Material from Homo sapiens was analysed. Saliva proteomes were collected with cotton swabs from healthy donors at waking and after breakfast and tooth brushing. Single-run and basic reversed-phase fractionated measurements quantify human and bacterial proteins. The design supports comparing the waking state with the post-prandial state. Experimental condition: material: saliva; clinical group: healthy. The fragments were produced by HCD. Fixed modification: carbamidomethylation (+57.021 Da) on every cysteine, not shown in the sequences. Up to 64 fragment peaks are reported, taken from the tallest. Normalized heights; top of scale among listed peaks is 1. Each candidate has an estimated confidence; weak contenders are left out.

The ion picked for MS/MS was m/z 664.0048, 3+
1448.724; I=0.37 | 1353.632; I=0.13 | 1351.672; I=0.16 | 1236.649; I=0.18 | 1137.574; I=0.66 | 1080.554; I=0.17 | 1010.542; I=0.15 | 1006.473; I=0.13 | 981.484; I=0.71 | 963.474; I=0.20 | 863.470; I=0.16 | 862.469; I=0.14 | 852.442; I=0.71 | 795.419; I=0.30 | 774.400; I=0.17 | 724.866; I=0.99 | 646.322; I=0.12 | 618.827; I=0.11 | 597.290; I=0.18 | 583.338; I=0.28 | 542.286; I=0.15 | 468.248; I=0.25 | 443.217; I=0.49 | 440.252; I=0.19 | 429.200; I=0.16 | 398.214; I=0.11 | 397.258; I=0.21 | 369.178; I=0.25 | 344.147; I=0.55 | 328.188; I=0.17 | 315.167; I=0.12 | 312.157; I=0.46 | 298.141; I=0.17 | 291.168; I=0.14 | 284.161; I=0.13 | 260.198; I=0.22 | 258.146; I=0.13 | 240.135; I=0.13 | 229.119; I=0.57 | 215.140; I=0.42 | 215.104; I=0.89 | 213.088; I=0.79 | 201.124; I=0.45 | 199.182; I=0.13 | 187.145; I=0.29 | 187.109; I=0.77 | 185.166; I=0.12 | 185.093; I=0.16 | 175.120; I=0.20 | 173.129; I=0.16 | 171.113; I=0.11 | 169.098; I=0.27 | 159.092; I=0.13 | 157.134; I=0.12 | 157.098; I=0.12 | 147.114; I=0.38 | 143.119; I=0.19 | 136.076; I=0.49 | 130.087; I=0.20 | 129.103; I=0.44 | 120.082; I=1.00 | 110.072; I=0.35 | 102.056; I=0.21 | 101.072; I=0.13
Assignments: {"147.11": "y1", "260.20": "y2", "397.26": "y3", "583.34": "y4", "795.42": "y6", "398.21": "y6²⁺", "852.44": "y7", "981.48": "y8", "1080.55": "y9", "1137.57": "y10", "1236.65": "y11", "618.83": "y11²⁺", "1351.67": "y12", "1448.72": "y13", "724.87": "y13²⁺", "774.40": "y14²⁺", "215.10": "b2", "328.19": "b3", "443.22": "b4", "542.29": "b5", "129.10": "y1-H2O", "130.09": "y1-NH3", "963.47": "y8-H2O", "187.11": "a2", "157.10": "internal-VG", "185.09": "internal-PD-CO", "201.12": "internal-DI-CO", "213.09": "internal-PD", "229.12": "internal-DI", "312.16": "internal-DVP", "344.15": "internal-DID", "369.18": "internal-PDVG", "468.25": "internal-PDVGV", "597.29": "internal-PDVGVQ(+0.98)", "110.07": "Imm-H", "159.09": "Imm-W"}
Top hit: VDIDVPDVGVQ(+0.98)GPDWHLK - 0.99
PTMs: deamidation on Q11 | Mass error: +4.1 ppm | Cleavages seen: 15 of 17